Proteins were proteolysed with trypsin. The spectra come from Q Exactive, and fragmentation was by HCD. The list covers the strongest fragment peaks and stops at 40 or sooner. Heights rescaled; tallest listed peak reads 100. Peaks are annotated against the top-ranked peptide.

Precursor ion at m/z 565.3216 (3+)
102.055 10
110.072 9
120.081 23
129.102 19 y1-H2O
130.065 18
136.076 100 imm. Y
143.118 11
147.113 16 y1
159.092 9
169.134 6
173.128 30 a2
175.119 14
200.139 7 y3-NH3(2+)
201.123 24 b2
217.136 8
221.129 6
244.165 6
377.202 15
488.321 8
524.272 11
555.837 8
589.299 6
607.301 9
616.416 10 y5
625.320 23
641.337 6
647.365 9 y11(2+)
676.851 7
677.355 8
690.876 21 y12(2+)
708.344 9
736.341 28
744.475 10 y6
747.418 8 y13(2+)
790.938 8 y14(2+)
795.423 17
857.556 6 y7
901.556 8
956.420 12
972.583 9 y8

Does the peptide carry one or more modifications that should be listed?
No reportable modification.

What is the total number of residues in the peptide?
15 amino acid residues.

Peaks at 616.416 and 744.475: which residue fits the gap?
Measured gap 128.059 versus residue mass 128.059: a match to glutamine (Q).

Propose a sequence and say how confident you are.
LSISGTYDLQTVLRK
How sure: 0.99
Competing matches: nothing close
Probably mixed in: YRWTEYGLTFTEK (3+), giving y3 377.202, y4 524.272, b4 607.301, y5 625.320, b5 736.341, y7 795.423